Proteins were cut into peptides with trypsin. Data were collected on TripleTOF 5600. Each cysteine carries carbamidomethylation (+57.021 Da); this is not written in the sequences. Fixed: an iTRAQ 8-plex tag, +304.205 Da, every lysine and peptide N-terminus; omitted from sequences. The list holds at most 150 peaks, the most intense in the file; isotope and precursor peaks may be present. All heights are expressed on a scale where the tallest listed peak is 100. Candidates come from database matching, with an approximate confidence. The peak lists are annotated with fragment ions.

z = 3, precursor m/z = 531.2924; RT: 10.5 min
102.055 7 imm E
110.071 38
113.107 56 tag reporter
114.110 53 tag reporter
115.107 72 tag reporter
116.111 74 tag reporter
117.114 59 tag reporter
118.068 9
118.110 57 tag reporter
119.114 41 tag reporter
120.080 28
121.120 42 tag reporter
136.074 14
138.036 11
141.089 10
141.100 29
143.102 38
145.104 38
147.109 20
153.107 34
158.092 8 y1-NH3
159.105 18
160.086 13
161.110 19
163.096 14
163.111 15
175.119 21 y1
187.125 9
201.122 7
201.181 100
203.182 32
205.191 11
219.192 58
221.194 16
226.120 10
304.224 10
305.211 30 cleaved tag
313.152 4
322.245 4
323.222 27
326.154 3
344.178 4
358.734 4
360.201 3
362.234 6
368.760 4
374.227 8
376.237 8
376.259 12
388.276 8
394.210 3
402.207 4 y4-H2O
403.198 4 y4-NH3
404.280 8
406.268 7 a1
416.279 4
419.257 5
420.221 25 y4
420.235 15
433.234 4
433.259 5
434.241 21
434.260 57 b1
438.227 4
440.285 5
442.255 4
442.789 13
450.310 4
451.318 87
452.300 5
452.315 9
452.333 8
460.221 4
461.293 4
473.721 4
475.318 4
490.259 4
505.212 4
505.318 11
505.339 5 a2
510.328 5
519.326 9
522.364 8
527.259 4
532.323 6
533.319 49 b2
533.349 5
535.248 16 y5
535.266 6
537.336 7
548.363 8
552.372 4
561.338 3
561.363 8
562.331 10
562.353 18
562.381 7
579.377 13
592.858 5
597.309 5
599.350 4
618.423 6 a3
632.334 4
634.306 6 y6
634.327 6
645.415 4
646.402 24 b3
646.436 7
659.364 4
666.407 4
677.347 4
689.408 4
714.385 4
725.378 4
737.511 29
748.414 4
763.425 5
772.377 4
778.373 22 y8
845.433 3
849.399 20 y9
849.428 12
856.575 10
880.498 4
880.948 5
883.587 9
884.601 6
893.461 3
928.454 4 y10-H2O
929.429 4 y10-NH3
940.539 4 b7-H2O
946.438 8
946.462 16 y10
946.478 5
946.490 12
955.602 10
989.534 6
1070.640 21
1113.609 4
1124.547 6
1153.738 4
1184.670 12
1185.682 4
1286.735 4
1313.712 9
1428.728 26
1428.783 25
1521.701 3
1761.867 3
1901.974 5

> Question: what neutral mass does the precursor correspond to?
From (m/z − 1.00728) × 3 we get 1590.855 Da.

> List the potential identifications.
EVLPAGSVDGSTR
Match confidence: 99%
Not ruled out: none found

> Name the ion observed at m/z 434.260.
The identity of the m/z 434.260 peak is b1: the first residue (E), charge 1+.

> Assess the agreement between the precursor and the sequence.
Calc. m/z 531.2913, error +2.1 ppm.